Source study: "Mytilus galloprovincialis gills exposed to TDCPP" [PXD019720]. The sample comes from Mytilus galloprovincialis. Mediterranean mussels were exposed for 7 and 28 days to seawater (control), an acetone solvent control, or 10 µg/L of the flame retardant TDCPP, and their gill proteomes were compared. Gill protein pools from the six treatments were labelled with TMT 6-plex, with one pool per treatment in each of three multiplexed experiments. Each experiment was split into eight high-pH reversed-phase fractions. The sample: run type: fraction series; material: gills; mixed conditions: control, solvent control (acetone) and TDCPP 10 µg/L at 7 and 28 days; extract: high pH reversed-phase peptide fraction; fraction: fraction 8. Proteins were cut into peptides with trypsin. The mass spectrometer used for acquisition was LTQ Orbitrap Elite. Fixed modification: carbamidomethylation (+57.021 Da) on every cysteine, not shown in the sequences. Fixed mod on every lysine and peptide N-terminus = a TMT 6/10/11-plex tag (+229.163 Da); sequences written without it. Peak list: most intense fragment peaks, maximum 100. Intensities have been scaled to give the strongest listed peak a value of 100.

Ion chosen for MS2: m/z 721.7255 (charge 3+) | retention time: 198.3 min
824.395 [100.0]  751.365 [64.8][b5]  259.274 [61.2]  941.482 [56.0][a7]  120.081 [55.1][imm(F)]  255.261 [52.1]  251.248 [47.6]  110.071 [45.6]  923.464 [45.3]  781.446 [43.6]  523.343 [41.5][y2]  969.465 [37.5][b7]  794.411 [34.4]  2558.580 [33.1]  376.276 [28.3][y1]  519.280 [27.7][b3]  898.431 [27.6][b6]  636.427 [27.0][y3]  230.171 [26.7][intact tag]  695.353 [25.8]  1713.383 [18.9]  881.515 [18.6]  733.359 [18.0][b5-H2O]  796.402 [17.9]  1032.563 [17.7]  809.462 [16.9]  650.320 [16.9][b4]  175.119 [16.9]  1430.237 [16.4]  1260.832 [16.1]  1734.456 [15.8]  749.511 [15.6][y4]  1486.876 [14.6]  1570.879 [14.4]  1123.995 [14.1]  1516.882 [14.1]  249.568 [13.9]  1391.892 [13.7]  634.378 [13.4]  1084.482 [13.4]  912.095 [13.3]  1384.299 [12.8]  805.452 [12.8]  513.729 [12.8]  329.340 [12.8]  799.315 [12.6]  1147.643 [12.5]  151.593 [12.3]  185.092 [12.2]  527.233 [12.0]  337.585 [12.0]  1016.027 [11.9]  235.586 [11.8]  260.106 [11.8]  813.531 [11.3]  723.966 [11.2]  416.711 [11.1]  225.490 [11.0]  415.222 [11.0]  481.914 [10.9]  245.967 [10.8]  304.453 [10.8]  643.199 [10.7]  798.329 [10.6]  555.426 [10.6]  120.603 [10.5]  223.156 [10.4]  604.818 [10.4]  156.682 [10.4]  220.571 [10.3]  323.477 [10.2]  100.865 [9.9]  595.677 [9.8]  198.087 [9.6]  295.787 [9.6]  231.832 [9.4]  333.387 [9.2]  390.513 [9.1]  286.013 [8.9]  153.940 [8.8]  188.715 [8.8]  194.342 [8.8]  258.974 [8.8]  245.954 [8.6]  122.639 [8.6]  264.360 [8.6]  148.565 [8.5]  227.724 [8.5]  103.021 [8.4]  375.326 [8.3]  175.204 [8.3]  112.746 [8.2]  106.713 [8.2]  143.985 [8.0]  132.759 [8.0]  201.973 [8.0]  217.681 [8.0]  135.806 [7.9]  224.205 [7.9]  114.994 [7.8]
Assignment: TGMMTFATNTELLFK
Probability: 0.99
Formula: C92[13C]8H161N19[15N]2O27S2; Calculated mass: 2162.1521 Da; Precursor error: +1.2 ppm; Matched intensity: 25%